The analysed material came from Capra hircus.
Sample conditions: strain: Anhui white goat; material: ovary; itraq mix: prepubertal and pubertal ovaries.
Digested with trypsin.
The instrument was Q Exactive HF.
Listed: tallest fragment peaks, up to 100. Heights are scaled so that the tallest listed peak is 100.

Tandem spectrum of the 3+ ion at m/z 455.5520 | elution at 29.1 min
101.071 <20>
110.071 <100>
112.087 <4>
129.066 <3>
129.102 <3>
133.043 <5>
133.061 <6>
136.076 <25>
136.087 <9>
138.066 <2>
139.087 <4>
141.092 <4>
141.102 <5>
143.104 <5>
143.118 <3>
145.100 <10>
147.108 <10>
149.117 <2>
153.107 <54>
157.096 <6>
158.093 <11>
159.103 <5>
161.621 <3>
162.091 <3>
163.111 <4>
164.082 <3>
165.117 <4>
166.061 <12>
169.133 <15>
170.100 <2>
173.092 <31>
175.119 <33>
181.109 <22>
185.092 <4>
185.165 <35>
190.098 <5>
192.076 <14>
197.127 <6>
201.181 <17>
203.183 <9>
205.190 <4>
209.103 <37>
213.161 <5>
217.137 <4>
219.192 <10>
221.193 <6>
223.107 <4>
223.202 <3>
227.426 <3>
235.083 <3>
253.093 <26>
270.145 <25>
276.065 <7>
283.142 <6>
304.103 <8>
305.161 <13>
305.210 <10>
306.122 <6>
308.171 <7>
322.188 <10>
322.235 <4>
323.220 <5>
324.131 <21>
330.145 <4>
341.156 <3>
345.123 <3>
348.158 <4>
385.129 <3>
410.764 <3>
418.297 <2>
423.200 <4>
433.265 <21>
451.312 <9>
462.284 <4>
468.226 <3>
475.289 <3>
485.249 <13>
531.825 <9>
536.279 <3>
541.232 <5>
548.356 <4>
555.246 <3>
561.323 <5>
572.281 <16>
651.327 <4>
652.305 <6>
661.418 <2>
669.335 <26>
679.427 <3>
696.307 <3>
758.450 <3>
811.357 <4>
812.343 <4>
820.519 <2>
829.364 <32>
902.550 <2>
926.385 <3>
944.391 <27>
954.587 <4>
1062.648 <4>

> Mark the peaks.
y1 175.12 | y2 322.19 | y3 485.25 | y4 572.28 | y5 669.34 | y6 829.36 | y7 944.39 | y8^2 541.23 | b2 213.16 | b5 536.28 | b6 696.31 | y1-17 158.09 | y2-17 305.16 | y3-17 468.23 | y5-18 651.33 | y5-17 652.31 | y6-18 811.36 | y6-17 812.34 | y7-18 926.39 | a2 185.17 | int VAH 308.17 | int AHD 324.13 | int PSY-18 330.15 | int C(+57.02)PS 345.12 | int PSY 348.16 | int VAHD 423.20 | imm H 110.07 | imm R-17 112.09 | imm C(cam) 133.04 | imm Y 136.08

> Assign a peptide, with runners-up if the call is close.
LVAHDC(+57.02)PSYFR
Assignment confidence: 0.99
Other possibilities: -

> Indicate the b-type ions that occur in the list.
b2, b5 and b6.

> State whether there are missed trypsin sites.
No, none.

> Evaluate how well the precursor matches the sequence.
Calc. m/z 455.5520, error -0.1 ppm.

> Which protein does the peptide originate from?
NADP-dependent oxidoreductase domain-containing protein (LOC106503221, A0A452FEU7), residues 353 to 363 (shared; other genes: 2).